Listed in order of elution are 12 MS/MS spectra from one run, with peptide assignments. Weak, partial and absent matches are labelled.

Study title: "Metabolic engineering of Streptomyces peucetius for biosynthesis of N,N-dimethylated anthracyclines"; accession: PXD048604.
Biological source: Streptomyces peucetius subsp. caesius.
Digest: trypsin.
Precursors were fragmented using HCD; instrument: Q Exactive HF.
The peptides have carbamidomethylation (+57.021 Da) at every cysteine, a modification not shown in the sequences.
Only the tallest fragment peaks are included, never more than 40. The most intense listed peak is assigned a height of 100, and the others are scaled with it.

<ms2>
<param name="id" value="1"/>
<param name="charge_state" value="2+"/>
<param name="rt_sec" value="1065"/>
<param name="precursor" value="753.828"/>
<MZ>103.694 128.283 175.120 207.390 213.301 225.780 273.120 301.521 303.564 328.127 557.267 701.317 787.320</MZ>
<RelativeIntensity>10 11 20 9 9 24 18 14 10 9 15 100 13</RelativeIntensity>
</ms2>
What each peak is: none
Suggested sequence: unidentified

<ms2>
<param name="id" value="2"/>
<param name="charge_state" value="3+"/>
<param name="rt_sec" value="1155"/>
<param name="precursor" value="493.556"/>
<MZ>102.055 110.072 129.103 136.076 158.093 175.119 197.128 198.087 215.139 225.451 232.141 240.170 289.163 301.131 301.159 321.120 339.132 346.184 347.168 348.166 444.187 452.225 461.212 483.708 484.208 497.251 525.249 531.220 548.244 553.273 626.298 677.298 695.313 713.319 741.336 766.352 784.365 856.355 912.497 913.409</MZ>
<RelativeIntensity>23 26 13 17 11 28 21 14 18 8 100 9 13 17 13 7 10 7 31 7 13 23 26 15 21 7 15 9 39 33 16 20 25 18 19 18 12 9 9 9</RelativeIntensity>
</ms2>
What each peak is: none
Suggested sequence: no reliable match

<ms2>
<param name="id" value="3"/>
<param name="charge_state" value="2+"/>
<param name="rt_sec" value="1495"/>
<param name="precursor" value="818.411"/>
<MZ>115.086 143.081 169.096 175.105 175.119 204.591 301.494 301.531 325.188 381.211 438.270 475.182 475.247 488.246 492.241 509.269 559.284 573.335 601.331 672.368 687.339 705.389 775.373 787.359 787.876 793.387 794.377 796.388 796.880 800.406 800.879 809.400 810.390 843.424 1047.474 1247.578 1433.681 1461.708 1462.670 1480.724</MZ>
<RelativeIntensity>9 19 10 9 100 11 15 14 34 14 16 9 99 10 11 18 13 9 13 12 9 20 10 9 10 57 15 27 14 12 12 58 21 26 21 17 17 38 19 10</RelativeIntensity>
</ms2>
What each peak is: y(1) at 175.12, y(8)^2+ at 475.25, precursor-18^2+ at 809.40, y(7) at 793.39, b(15) at 1461.71, b(9) at 843.42, y(9)-17 at 1047.47, b(2) at 143.08, y(11)-17 at 1247.58, y(7)-18 at 775.37, a(2) at 115.09, b(8) at 687.34
Suggested sequence: AAAGTSLDRPGTAYER
Est. probability: 0.75

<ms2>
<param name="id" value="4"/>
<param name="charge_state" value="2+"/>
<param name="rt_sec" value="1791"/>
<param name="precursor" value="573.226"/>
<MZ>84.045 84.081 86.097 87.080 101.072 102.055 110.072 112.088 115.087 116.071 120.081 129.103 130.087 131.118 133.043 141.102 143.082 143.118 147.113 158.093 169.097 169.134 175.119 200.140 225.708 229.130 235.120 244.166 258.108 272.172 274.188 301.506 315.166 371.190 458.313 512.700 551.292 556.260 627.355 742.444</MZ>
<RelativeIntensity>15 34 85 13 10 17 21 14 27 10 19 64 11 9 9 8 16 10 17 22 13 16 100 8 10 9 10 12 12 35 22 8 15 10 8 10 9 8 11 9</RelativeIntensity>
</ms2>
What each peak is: none
Suggested sequence: no confident match

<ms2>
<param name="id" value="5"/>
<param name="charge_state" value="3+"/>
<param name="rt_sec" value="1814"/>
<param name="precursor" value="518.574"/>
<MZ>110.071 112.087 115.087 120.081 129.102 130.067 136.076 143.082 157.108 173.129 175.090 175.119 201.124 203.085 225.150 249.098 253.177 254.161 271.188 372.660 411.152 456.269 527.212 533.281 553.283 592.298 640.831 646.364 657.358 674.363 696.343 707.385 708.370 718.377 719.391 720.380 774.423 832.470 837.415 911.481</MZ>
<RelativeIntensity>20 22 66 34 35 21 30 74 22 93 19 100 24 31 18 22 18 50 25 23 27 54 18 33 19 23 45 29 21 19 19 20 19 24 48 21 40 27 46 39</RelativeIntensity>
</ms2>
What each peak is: none
Suggested sequence: no peptide assigned

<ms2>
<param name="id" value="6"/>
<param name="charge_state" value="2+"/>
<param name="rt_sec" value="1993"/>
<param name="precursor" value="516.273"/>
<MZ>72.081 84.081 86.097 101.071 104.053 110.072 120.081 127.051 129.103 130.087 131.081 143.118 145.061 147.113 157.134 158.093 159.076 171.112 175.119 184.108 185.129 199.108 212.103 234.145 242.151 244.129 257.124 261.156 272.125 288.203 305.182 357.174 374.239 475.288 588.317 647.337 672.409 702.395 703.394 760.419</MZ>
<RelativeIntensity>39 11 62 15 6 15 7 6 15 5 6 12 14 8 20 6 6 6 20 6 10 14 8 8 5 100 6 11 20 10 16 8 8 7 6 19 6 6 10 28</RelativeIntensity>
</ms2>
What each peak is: none
Suggested sequence: no confident match

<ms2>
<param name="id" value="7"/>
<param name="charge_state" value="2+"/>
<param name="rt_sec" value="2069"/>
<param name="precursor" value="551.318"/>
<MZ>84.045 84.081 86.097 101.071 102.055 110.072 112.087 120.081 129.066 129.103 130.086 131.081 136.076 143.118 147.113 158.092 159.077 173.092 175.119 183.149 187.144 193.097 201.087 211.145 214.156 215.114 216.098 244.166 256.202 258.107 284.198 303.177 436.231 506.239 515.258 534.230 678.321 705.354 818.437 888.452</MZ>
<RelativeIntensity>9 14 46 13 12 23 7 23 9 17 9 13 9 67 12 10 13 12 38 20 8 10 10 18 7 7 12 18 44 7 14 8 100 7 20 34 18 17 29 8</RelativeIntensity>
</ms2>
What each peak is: none
Suggested sequence: no reliable match

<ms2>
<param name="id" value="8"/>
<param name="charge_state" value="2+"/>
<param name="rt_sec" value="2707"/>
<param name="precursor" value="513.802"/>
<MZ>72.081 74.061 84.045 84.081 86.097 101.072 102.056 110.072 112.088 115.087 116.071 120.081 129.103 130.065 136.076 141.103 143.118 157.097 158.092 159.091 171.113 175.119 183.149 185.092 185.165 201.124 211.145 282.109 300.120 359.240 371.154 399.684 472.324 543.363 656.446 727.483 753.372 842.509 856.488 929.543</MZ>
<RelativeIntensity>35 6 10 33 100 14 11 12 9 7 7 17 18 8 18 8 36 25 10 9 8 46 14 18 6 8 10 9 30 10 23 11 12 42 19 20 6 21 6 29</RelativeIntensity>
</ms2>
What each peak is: imm(L/I) at 86.10, y(1) at 175.12, y(5) at 543.36, b(3) at 300.12, y(9) at 929.54, a(2) at 157.10, b(4) at 371.15, y(8) at 842.51, y(7) at 727.48, y(6) at 656.45, b(2) at 185.09, y(4) at 472.32, y(3) at 359.24, y(1)-17 at 158.09, imm(R-17) at 112.09, b(3)-18 at 282.11
Suggested sequence: PSDAIALALR
Est. probability: 0.90
Intensity explained: 57%; Bond coverage: 8 of 9

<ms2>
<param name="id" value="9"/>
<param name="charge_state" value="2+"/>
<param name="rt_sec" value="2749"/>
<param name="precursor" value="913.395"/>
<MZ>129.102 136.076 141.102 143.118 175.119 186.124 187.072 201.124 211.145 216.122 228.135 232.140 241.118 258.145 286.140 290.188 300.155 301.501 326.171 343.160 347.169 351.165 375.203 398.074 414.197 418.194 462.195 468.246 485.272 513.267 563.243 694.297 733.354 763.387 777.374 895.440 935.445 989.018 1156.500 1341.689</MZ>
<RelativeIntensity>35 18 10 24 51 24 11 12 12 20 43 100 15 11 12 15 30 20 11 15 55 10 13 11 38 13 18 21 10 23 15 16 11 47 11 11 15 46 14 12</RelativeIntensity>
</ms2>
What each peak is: none
Suggested sequence: none found

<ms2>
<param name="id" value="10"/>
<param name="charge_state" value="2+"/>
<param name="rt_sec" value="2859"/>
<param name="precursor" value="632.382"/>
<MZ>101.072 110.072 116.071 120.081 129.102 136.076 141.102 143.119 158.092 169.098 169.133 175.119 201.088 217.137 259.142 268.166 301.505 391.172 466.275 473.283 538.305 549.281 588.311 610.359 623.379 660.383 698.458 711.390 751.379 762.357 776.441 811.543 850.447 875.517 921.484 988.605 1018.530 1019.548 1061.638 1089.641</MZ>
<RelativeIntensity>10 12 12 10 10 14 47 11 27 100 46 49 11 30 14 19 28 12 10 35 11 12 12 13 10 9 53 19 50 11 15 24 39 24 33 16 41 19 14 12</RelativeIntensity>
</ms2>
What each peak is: none
Suggested sequence: no peptide assigned
Seems to contain ions of: LMPAVYDLANR [z=2] - y(1) at 175.12, y(4) at 473.28, y(5) at 588.31, y(6) at 751.38, y(7) at 850.45, y(8) at 921.48, y(9) at 1018.53

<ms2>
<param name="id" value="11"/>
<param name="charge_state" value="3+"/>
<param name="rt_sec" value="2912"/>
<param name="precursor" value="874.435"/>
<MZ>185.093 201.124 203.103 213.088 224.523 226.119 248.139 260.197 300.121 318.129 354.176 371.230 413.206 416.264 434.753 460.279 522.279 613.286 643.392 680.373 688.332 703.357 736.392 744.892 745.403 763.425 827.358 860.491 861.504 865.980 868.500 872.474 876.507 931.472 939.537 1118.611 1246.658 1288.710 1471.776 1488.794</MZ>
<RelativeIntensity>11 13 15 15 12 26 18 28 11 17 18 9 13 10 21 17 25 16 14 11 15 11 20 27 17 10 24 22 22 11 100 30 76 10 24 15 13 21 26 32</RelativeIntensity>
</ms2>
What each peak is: none
Suggested sequence: none found

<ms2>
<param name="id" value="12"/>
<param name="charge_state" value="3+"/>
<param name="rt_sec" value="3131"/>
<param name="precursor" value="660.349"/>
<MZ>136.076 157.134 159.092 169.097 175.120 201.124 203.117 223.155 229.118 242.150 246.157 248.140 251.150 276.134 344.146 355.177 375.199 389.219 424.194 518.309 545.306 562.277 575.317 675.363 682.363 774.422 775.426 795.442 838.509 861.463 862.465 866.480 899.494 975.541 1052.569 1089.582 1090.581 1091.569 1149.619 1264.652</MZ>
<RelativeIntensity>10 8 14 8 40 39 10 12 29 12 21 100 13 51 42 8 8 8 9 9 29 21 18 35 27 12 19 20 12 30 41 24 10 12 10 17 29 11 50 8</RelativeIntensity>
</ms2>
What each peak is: none
Suggested sequence: not identified